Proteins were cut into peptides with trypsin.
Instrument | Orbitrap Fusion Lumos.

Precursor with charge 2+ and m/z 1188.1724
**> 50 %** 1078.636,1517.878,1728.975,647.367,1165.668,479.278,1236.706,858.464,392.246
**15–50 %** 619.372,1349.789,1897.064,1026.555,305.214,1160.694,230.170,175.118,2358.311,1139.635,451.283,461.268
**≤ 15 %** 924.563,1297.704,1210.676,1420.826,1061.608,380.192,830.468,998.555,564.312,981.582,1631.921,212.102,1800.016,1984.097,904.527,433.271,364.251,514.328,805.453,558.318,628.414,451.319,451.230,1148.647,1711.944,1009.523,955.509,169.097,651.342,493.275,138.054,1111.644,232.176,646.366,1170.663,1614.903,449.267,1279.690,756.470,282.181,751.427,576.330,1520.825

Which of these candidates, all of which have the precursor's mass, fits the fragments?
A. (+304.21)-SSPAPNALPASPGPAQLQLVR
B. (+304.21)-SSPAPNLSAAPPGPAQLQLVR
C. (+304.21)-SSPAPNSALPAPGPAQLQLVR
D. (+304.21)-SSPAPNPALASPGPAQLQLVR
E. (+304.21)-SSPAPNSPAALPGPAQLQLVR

Option D, (+304.21)-SSPAPNPALASPGPAQLQLVR. Matching the b and y ions to the spectrum gives 22 for A, 18 for B, 18 for C, 26 for D and 18 for E.

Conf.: 99%
Identified fragments: 175.118 [y1+], 628.414 [y5+], 756.470 [y6+], 924.563 [y8+], 981.582 [y9+], 1078.636 [y10+], 1165.668 [y11+], 1236.706 [y12+], 1349.789 [y13+], 1420.826 [y14+], 1517.878 [y15+], 1631.921 [y16+], 1728.975 [y17+], 1800.016 [y18+], 1897.064 [y19+], 1984.097 [y20+], 392.246 [b1+], 479.278 [b2+], 576.330 [b3+], 647.367 [b4+], 858.464 [b6+], 955.509 [b7+], 1026.555 [b8+], 1139.635 [b9+], 1210.676 [b10+], 1297.704 [b11+], 1061.608 [y10-NH3+], 1148.647 [y11-NH3+], 1614.903 [y16-NH3+], 1711.944 [y17-NH3+], 461.268 [b2-H2O+], 558.318 [b3-H2O+], 1009.523 [b8-NH3+], 1279.690 [b11-H2O+], 364.251 [a1+], 451.283 [a2+], 619.372 [a4+], 830.468 [a6+], 998.555 [a8+], 1111.644 [a9+], 169.097 [int. PA], 212.102 [int. PN], 282.181 [int. PAL], 380.192 [int. PAPN], 451.230 [int. PGPAQ], 493.275 [int. PNPAL], 564.312 [int. PNPALA], 305.214 [cleaved tag]